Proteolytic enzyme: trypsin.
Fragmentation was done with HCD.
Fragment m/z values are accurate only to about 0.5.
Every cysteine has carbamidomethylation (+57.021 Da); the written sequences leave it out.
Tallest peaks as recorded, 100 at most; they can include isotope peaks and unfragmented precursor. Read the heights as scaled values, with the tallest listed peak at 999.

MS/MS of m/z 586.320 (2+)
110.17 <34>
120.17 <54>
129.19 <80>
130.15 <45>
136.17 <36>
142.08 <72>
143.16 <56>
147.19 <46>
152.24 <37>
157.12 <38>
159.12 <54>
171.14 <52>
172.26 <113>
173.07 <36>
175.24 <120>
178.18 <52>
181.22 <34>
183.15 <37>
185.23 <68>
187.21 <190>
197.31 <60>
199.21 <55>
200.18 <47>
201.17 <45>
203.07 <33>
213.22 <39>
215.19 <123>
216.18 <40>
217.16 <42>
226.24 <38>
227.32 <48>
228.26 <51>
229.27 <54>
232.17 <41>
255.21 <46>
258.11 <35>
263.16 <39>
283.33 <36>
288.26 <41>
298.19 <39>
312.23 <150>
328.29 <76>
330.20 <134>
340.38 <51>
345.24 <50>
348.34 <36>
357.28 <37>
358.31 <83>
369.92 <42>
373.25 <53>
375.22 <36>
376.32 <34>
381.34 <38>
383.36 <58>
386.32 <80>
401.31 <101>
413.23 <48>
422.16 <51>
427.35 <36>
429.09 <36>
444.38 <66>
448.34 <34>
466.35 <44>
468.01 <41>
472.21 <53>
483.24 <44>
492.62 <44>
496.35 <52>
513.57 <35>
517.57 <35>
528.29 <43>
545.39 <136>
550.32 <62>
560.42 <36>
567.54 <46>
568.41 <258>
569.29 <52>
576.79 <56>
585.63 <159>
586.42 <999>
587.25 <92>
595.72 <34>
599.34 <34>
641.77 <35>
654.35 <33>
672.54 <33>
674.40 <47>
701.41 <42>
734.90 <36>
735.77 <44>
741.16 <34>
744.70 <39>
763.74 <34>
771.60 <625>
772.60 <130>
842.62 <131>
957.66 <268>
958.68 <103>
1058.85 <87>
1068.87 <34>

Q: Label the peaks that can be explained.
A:
ion	m/z
y7	771.60
y9	957.66
a2	187.21
b3-H2O	312.23
y5	545.39
b3	330.20
y8	842.62
y7 iso1	772.60
b2	215.19
y1	175.24
y9 iso1	958.68
b4	401.31
y10	1058.85
y7^2	386.32
y3-NH3	328.29
y4	444.38
b2-H2O	197.31
b4-H2O	383.36
a4	373.25
y8^2	422.16
y3	345.24
y6	674.40
y2	232.17
y4-NH3	427.35

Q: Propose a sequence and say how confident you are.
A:
1. LTDAPETVLGR, 0.99

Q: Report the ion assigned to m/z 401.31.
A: At m/z 401.31 the ion is b4, which denotes the first 4 residues (LTDA), charge 1+.

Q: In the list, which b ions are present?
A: b2, b3 and b4.

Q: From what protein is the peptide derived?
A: Probable 3-hydroxybutyryl-CoA dehydrogenase (hbd, Q9RVG1), residues 56 to 66.